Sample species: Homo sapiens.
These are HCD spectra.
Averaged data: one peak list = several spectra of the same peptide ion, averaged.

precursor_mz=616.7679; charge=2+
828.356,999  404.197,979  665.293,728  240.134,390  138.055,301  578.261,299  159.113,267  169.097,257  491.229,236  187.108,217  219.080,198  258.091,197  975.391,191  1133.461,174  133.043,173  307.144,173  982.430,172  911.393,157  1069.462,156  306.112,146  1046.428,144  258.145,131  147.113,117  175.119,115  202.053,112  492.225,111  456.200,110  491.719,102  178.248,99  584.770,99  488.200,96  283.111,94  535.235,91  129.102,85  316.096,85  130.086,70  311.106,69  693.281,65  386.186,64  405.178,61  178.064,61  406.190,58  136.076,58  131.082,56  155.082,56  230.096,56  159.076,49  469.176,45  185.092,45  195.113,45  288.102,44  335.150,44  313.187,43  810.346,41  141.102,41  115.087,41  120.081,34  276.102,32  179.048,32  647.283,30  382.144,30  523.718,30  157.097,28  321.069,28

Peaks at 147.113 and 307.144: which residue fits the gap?
The spacing of 160.031 matches cysteine (C) with carbamidomethylation, whose residue mass is 160.031.

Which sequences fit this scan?
VSAM[+15.9949]YSSSPC[+57.0215]K (prob. 0.99)

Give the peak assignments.
129.10: y1-18; 130.09: y1-17; 131.08: internal-SA-28; 133.04: immonium C(cam); 136.08: immonium Y; 147.11: y1; 157.10: internal-SP-28; 159.08: internal-SA; 159.11: a2; 169.10: b2-18; 185.09: internal-SP; 187.11: b2; 219.08: internal-AM[+15.9949]; 230.10: internal-PC[+57.0215]-28; 240.13: b3-18; 258.09: internal-PC[+57.0215]; 258.15: b3; 283.11: internal-M[+15.9949]Y-28; 288.10: internal-SAM[+15.9949]-18; 306.11: internal-SAM[+15.9949]; 307.14: y2; 311.11: internal-M[+15.9949]Y; 382.14: internal-AM[+15.9949]Y; 386.19: y3-18; 404.20: y3; 405.18: b4; 456.20: y8-64^2+; 469.18: internal-SAM[+15.9949]Y; 488.20: y8^2+; 491.23: y4; 491.72: y9-64^2+; 492.23: y9-64^2+ isotope; 523.72: y9^2+; 578.26: y5; 584.77: p-64^2+; 647.28: y6-18; 665.29: y6; 810.35: y7-18; 828.36: y7; 911.39: y8-64; 975.39: y8; 982.43: y9-64; 1046.43: y9; 1069.46: y10-64; 1133.46: y10

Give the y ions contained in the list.
y1, y2, y3, y4, y5, y6, y7, y8, y9 and y10.

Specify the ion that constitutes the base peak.
The peak at m/z 828.356 is assigned to y7, which represents the last 7 residues (YSSSPCK), charge 1+.

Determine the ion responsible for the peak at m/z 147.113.
m/z 147.113 is due to y1, that is, the last residue (K), charge 1+.

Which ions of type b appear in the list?
b2, b3 and b4.